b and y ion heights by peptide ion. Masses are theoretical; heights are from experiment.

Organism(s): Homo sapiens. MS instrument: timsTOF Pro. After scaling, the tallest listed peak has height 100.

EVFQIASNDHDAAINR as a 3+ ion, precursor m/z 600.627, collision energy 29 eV
376.187 51 b3
402.246 23 y3
473.283 69 y4
504.245 54 b4
513.242 43 y9^2
544.320 57 y5
556.758 86 y10^2
592.276 100 y11^2
648.818 73 y12^2
659.347 90 y6
664.299 52 b12^2
712.847 55 y13^2
786.382 70 y14^2
796.406 30 y7
911.433 79 y8
1025.476 6 y9
1183.545 32 y11

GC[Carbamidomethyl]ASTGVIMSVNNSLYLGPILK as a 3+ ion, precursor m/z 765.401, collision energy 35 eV
470.334 100 y4
477.176 72 b5
527.355 98 y5
534.198 63 b6
633.266 93 b7
640.439 50 y6
746.350 43 b8
803.503 66 y7
877.391 69 b9
909.513 32 y17^2
916.587 31 y8
960.037 46 y18^2
964.423 50 b10
1003.619 67 y9
1231.704 53 y11
1330.773 24 y12

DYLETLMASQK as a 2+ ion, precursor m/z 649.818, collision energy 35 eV
279.098 42 b2
362.203 70 y3
392.182 47 b3
433.241 52 y4
521.224 23 b4
564.281 55 y5
622.272 64 b5
677.365 27 y6
778.413 100 y7
907.455 24 y8
1020.539 21 y9

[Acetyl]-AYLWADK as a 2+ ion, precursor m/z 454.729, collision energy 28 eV
262.140 89 y2
333.177 80 y3
390.202 100 b3
519.256 96 y4
576.282 75 b4
632.340 89 y5

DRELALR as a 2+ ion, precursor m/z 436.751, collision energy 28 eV
359.240 63 y3
472.324 40 y4
514.262 66 b4
585.299 100 b5
601.367 72 y5
698.383 29 b6

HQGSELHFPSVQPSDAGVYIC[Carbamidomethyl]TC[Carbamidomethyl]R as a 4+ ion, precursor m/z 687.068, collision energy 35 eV
266.125 50 b2
270.114 71 b5^2
355.160 88 y5^2
395.186 43 b7^2
436.197 30 y3
468.720 58 b8^2
517.246 74 b9^2
550.255 46 y9^2
560.762 39 b10^2
596.228 100 y4
610.296 43 b11^2
652.305 41 b6
674.326 82 b12^2
709.312 84 y5
766.368 47 b14^2
789.364 27 b7
813.374 17 y14^2
823.882 37 b15^2
872.375 71 y6
887.911 46 b17^2
905.417 35 y16^2
936.432 38 b8
937.445 13 b18^2
971.444 20 y7
1028.465 36 y8
1120.517 11 b10
1219.585 38 b11